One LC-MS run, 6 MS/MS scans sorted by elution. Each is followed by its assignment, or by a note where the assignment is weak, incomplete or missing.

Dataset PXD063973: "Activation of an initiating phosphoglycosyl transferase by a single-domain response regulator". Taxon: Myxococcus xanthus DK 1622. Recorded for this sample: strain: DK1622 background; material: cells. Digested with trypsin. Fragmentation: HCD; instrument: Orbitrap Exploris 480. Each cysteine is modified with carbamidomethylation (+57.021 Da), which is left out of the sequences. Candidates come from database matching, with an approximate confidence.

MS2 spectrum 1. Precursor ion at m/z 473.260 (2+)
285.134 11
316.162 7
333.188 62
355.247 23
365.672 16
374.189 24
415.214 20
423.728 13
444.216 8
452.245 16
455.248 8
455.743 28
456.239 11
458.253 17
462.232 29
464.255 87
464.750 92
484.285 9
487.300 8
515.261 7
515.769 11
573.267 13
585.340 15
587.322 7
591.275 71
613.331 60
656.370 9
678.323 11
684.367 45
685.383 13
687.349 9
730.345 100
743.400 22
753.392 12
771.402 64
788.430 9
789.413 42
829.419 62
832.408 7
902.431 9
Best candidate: DLVREASR [low]
Matched peaks:
285.134 11 ?
316.162 7 y3-NH3
333.188 62 y3
355.247 23 ?
365.672 16 ?
374.189 24 ?
415.214 20 ?
423.728 13 ?
444.216 8 y4-H2O
452.245 16 ?
455.248 8 ?
455.743 28 ?
456.239 11 ?
458.253 17 ?
462.232 29 y4
464.255 87 parent-H2O²⁺
464.750 92 parent-NH3²⁺
484.285 9 b4
487.300 8 ?
515.261 7 ?
515.769 11 ?
573.267 13 ?
585.340 15 a5
587.322 7 ?
591.275 71 ?
613.331 60 b5
656.370 9 a6
678.323 11 ?
684.367 45 b6
685.383 13 ?
687.349 9 ?
730.345 100 ?
743.400 22 a7
753.392 12 b7-H2O
771.402 64 b7
788.430 9 ?
789.413 42 ?
829.419 62 ?
832.408 7 ?
902.431 9 ?

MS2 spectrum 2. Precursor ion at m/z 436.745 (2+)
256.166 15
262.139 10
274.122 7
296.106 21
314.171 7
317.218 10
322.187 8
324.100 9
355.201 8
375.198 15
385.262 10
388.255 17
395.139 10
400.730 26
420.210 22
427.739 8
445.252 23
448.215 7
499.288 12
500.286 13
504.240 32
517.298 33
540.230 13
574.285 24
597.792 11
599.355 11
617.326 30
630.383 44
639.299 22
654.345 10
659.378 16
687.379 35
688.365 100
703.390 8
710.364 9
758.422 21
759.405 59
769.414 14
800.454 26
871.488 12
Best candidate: LAALEAER [high]
Chemical formula: C37H65N11O13
Monoisotopic mass: 871.4763 Da
Protein: Chemotaxis MotB protein (MXAN_7037, Q1CWS3)
Taxon: Myxococcus xanthus
Stretches of unproven order: A6-R8
Matched peaks:
256.166 15 b3
262.139 10 ?
274.122 7 ?
296.106 21 ?
314.171 7 int(ALE)
317.218 10 ?
322.187 8 ?
324.100 9 ?
355.201 8 ?
375.198 15 y3
385.262 10 ?
388.255 17 ?
395.139 10 ?
400.730 26 ?
420.210 22 ?
427.739 8 parent-H2O²⁺
445.252 23 ?
448.215 7 ?
499.288 12 ?
500.286 13 ?
504.240 32 y4
517.298 33 ?
540.230 13 ?
574.285 24 ?
597.792 11 ?
599.355 11 ?
617.326 30 y5
630.383 44 ?
639.299 22 ?
654.345 10 ?
659.378 16 ?
687.379 35 ?
688.365 100 y6
703.390 8 ?
710.364 9 ?
758.422 21 ?
759.405 59 y7
769.414 14 ?
800.454 26 ?
871.488 12 ?

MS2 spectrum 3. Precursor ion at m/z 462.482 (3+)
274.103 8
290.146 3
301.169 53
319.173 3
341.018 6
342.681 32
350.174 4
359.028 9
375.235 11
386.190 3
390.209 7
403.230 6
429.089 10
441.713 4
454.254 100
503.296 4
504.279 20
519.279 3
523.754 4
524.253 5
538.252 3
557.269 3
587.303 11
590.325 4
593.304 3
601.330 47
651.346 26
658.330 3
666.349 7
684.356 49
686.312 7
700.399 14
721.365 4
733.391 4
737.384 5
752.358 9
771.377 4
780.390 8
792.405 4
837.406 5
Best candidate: unknown
Some peaks fit a peptide that may have been co-isolated: SGEFESIR, 2+, precursor 462.72. Ions: 274.103 -> b3, 375.235 -> y3, 504.279 -> y4, 651.346 -> y5, 780.390 -> y6, 837.406 -> y7

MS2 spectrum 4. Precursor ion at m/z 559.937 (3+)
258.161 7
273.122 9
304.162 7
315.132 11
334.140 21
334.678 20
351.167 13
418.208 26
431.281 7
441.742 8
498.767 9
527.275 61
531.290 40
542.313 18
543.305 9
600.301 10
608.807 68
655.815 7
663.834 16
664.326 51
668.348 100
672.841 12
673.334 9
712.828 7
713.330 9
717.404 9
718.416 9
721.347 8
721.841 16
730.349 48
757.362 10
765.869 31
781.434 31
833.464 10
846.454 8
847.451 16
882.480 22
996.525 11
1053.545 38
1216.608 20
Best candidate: no reliable match

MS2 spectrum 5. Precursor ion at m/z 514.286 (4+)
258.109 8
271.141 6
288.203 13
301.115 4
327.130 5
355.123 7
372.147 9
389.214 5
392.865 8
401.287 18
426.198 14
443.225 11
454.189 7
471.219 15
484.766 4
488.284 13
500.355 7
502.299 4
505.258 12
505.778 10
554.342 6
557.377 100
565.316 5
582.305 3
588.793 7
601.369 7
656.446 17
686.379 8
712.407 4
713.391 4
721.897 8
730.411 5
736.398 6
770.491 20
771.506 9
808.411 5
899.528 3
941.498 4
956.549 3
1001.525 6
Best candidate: GGMSPVIGRIADGEVLLDVR [very low] or LATLGIGAEAAAWGAAGERLR [very low]
Matched peaks, taking the likeliest candidate:
258.109 8 ?
271.141 6 ?
288.203 13 ?
301.115 4 ?
327.130 5 ?
355.123 7 ?
372.147 9 ?
389.214 5 y3
392.865 8 ?
401.287 18 ?
426.198 14 ?
443.225 11 ?
454.189 7 ?
471.219 15 ?
484.766 4 b10²⁺
488.284 13 ?
500.355 7 ?
502.299 4 y4
505.258 12 ?
505.778 10 ?
554.342 6 ?
557.377 100 ?
565.316 5 ?
582.305 3 ?
588.793 7 ?
601.369 7 ?
656.446 17 ?
686.379 8 ?
712.407 4 ?
713.391 4 ?
721.897 8 ?
730.411 5 ?
736.398 6 ?
770.491 20 ?
771.506 9 ?
808.411 5 ?
899.528 3 ?
941.498 4 ?
956.549 3 ?
1001.525 6 ?
Likely co-fragmented peptide: AGENVGVLLR, 2+, precursor 514.30. Ions: 258.109 -> b3, 288.203 -> y2, 401.287 -> y3, 471.219 -> b5, 500.355 -> y4, 557.377 -> y5, 656.446 -> y6, 770.491 -> y7, 899.528 -> y8, 956.549 -> y9

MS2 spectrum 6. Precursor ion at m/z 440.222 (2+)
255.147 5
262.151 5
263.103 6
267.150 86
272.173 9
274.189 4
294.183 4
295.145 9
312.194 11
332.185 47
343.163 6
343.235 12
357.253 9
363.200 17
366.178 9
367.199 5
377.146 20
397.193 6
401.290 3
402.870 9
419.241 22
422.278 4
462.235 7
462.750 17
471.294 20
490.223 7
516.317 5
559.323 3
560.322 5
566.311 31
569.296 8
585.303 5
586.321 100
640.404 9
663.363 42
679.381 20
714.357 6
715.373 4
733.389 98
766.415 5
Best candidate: TDPFFPR [moderate]
Matched peaks:
255.147 5 y2-NH3
262.151 5 ?
263.103 6 ?
267.150 86 ?
272.173 9 y2
274.189 4 ?
294.183 4 ?
295.145 9 ?
312.194 11 ?
332.185 47 y5²⁺
343.163 6 ?
343.235 12 ?
357.253 9 ?
363.200 17 ?
366.178 9 ?
367.199 5 ?
377.146 20 ?
397.193 6 ?
401.290 3 ?
402.870 9 ?
419.241 22 y3
422.278 4 ?
462.235 7 ?
462.750 17 ?
471.294 20 ?
490.223 7 ?
516.317 5 ?
559.323 3 ?
560.322 5 ?
566.311 31 y4
569.296 8 ?
585.303 5 ?
586.321 100 ?
640.404 9 ?
663.363 42 y5
679.381 20 ?
714.357 6 ?
715.373 4 ?
733.389 98 ?
766.415 5 ?